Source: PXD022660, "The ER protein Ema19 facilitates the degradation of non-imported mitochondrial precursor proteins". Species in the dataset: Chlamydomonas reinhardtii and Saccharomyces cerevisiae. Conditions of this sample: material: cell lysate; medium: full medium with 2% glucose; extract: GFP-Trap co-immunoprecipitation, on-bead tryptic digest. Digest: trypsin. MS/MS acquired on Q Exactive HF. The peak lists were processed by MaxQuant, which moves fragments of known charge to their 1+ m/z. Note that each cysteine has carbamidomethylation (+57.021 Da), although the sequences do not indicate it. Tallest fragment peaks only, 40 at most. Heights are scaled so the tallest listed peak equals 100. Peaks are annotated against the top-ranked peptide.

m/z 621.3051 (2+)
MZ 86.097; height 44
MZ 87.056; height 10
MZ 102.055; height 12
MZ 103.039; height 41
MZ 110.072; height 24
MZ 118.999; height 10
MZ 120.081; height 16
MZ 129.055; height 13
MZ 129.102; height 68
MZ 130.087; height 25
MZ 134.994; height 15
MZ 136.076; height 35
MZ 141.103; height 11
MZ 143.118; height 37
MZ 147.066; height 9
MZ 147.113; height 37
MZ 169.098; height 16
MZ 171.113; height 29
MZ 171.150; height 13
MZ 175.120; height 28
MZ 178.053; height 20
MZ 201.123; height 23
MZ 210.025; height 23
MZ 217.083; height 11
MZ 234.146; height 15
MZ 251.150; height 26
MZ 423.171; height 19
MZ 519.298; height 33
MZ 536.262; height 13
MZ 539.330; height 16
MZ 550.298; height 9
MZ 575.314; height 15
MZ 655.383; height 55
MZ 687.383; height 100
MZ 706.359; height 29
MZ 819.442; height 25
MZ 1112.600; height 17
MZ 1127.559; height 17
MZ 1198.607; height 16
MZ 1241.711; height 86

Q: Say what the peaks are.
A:
mz,ion
129.102,y1-H2O
86.097,Imm-L/I
147.113,y1
706.359,y6
819.442,y7
130.087,y1-NH3
110.072,Imm-H
423.171,b4
1127.559,y10
234.146,y2
575.314,y5
536.262,b5
87.056,a1

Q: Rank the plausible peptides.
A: [Carbamyl]-ANGHLMLNNSK, 0.85; none of these, 0.15

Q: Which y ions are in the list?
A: y1, y2, y5, y6, y7 and y10.

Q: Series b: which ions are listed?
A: b4 and b5.

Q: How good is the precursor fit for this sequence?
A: -2.1 ppm, based on a calculated m/z of 621.3064.